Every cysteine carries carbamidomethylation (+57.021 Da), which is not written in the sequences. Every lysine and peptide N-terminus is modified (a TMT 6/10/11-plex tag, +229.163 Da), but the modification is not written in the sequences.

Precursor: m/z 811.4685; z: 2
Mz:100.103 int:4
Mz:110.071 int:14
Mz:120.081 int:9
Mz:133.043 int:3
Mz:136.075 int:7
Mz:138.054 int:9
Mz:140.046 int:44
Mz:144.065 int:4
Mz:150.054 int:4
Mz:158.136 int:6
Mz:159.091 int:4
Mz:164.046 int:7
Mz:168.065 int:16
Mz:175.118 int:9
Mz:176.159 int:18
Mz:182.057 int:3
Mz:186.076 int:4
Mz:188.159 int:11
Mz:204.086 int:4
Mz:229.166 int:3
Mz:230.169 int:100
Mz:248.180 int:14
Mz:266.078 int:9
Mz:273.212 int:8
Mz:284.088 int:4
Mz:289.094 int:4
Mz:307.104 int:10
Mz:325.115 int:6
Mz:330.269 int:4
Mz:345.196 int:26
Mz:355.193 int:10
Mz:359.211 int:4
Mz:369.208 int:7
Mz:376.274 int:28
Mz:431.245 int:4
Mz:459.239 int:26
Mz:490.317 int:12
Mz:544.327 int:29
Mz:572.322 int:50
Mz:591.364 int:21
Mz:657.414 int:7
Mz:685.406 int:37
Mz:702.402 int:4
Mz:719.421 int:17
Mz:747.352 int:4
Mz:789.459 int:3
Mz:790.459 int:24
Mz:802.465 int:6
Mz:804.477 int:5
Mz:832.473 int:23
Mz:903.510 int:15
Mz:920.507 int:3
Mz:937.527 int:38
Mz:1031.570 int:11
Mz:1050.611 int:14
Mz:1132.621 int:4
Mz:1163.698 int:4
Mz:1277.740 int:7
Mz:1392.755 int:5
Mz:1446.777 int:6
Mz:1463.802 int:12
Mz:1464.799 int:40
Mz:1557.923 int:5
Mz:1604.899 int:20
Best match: DNLIFAQTNK
Estimated confidence: firm, 99%
Mods: only the fixed ones; Chemical formula: C67[13C]8H122N16[15N]2O21; Calculated monoisotopic mass: 1620.9241 Da; Mass error: -1.0 ppm; Share of listed intensity explained: 60%; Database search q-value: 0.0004; Precursor neutral mass: 1620.922 Da; Order not fixed by the main ion series: none
Labelled peaks:
- 376.27: y1 +K
- 490.32: y2 +N
- 591.36: y3 +T
- 719.42: y4 +Q
- 790.46: y5 +A
- 937.53: y6 +F
- 1050.61: y7 +I
- 1163.70: y8 +L
- 1277.74: y9 +N
- 345.20: b1 +D
- 459.24: b2 +N
- 572.32: b3 +L
- 685.41: b4 +I
- 832.47: b5 +F
- 903.51: b6 +A
- 1031.57: b7 +Q
- 1132.62: b8 +T
- 702.40: y4-NH3
- 920.51: y6-NH3
- 431.25: a2
- 544.33: a3
- 657.41: a4
- 804.48: a5
- 802.47: p-H2O^2+
- 120.08: imm(F)
- 230.17: intact tag

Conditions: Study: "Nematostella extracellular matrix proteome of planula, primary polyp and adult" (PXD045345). The specimen is from Nematostella vectensis. Recorded for this sample: material: decellularized mesoglea (extracellular matrix). Protein digestion was performed with trypsin. Run on Q Exactive.